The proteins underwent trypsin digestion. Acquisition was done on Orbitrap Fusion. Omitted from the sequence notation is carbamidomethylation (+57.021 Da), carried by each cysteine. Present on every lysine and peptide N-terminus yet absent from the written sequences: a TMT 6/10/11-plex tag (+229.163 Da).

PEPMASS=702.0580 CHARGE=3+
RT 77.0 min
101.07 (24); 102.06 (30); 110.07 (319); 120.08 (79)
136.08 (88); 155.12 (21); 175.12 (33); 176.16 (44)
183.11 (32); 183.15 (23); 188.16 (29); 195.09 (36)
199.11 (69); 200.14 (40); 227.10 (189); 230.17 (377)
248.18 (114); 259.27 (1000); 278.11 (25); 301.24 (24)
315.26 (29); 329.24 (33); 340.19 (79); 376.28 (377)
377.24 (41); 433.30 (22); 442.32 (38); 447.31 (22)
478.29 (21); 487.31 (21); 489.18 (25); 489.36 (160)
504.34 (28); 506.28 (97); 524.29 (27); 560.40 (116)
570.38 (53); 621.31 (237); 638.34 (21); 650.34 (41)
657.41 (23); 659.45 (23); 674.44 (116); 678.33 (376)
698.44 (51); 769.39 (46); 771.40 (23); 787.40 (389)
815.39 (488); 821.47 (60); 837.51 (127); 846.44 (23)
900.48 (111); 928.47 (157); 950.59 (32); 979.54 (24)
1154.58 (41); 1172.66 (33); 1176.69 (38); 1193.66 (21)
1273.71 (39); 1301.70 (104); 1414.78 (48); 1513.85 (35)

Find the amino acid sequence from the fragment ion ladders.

The 3+ precursor at m/z 702.0580 corresponds to a neutral mass of 2103.152 Da.

Reading the y ions from the C-terminus, with water plus a proton (19.018) as the start:
y1 376.28: +357.26 = K(+229.16)
y2 489.36: +113.08 = L/I
y3 560.40: +71.04 = A
y4 674.44: +114.04 = N
y5 837.51: +163.07 = Y
y6 950.59: +113.08 = L/I
y8 1176.69: +226.10 = a gap, perhaps E + P
Interval from the last y ion to the full peptide (MH+): 927.47 = a gap that this step does not resolve

Start at 1.007 (a proton) and follow the b series from the N-terminus:
b1 377.24: +376.23 = F with the terminal +229.16
b2 506.28: +129.04 = E
b3 621.31: +115.03 = D
b4 678.33: +57.02 = G
b5 815.39: +137.06 = H
b6 928.47: +113.08 = L/I
b8 1154.58: +226.11 = a gap, perhaps E + P

Putting the steps together: FEDGHL[226.11 Da]LYNALK. This is not a full sequence. L stands for leucine or isoleucine, which have the same mass.

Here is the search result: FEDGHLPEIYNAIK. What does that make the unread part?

226.11 Da is PE, whose residues add up to 226.095.
The peptide's calculated mass is 2103.141 Da.

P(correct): 0.90
Explained peaks:
ion	m/z
y1	376.28
y2	489.36
y3	560.40
y4	674.44
y5	837.51
y6	950.59
y8	1176.69
b1	377.24
b2	506.28
b3	621.31
b4	678.33
b5	815.39
b6	928.47
b8	1154.58
y4-17	657.41
a2	478.29
a4	650.34
a5	787.40
a6	900.48
GH internal	195.09
PE-28 internal	199.11
PE internal	227.10
YN internal	278.11
LPE internal	340.19
immonium E	102.06
immonium H	110.07
immonium F	120.08
immonium Y	136.08
whole tag	230.17